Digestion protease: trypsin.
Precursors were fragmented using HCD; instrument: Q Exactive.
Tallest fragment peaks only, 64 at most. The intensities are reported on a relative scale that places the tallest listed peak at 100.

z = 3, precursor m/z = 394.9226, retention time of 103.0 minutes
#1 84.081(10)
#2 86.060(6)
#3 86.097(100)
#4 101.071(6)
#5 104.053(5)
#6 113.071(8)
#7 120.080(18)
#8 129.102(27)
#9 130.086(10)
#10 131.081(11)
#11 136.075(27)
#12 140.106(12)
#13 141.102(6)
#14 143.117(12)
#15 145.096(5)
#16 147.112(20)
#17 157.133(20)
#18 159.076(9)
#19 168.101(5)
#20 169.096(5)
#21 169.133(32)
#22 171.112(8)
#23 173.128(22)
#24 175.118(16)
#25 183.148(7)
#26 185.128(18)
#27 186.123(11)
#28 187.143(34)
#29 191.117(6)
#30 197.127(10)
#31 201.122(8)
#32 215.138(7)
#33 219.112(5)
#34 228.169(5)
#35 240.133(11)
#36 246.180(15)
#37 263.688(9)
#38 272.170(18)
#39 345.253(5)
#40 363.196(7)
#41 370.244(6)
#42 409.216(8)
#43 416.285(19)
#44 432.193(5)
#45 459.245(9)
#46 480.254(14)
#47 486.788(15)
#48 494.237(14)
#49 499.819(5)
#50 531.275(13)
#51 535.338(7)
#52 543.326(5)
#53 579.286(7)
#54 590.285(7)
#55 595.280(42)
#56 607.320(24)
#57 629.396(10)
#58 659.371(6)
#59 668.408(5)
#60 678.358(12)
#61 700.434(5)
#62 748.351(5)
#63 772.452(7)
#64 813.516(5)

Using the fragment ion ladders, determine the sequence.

The precursor's neutral mass is 1181.746 Da, given m/z 394.9226 and charge 3+.

For the y series, read from the C-terminus and start from water plus a proton (19.018):
y1 147.112: +128.094 = K
y2 246.180: +99.068 = V
y4 416.285: +170.105 = possibly A + V, or G + L/I
y? 629.396: +213.111 = possibly G + R, or N + V
y? 700.434: +71.038 = A
y? 813.516: +113.082 = L/I
Whole peptide (MH+) minus the last y ion: 369.24 = a stretch that the mass alone does not identify

We read the b series from the N-terminus, starting from a proton (1.007):
b2 185.128: +184.121 = possibly A + L/I
b3 370.244: +185.116 = K(+57.02)
b? 668.408: +298.164 = a stretch that the mass alone does not identify

Across the two ladders, b 668.408 to the complement of y 629.396: 114.04 = maybe N, or G + G
Across the two ladders, b 668.408 to the complement of y 416.285: 99.07 = V

These singly charged ions give only part of the sequence: [184.121]K[+57.0215]LA[114.04]V[170.105]VK. Each L may be isoleucine.

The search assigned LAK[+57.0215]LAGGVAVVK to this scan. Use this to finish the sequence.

184.121 = LA (calculated 184.121)
114.04 = GG (calculated 114.043)
170.105 = AV (calculated 170.106)
The peptide's calculated mass is 1181.750 Da.

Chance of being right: 85%
Annotated peaks:
imm K-NH3 84.081
imm L/I 86.097
y1-H2O 129.102
y1-NH3 130.086
y1 147.112
a2 157.133
y3(2+) 173.128
b2 185.128
y2-H2O 228.169
y2 246.180
b3 370.244
y4 416.285
y10(2+) 499.819
y11(2+) 535.338
y7 629.396
b7 668.408
y8 700.434
y9 813.516